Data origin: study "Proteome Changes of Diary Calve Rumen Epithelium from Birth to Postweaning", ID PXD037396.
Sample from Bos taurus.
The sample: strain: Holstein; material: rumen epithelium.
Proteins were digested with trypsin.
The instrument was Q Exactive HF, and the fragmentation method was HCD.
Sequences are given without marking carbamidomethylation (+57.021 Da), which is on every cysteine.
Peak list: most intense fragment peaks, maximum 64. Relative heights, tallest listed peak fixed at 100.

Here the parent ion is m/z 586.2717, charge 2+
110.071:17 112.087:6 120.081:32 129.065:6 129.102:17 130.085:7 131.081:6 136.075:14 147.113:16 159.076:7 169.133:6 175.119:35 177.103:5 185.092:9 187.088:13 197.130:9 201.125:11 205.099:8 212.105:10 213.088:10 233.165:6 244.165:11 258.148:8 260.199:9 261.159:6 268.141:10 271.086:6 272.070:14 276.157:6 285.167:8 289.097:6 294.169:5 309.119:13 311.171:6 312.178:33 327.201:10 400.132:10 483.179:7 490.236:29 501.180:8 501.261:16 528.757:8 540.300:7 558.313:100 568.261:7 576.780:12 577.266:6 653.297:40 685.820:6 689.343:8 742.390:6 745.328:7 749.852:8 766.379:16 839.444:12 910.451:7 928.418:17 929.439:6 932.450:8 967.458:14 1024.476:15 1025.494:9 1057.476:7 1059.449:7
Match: FGGGSLYGGGGSR, probability 0.90
Formula: C50H74N16O17
Calculated monoisotopic mass: 1170.5418 Da
Mass error: -11.0 ppm
Intensity explained: 30%
Cleavages seen: 7 of 12
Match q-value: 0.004
From protein: KRT15 protein (KRT15, Q17QL7)
Position in protein: 30-42
Neutral mass: 1170.529 Da
Specificity: one end was not made by the enzyme
Residues whose order the peaks leave open: G4-S5, G8-S12
Marked peaks:
175.119	y1
490.236	y6
653.297	y7
766.379	y8
910.451	y10
967.458	y11
1024.476	y12
205.099	b2
187.088	b2-H2O
177.103	a2
577.266	prec-H2O^2
112.087	immonium R-NH3
120.081	immonium F
136.075	immonium Y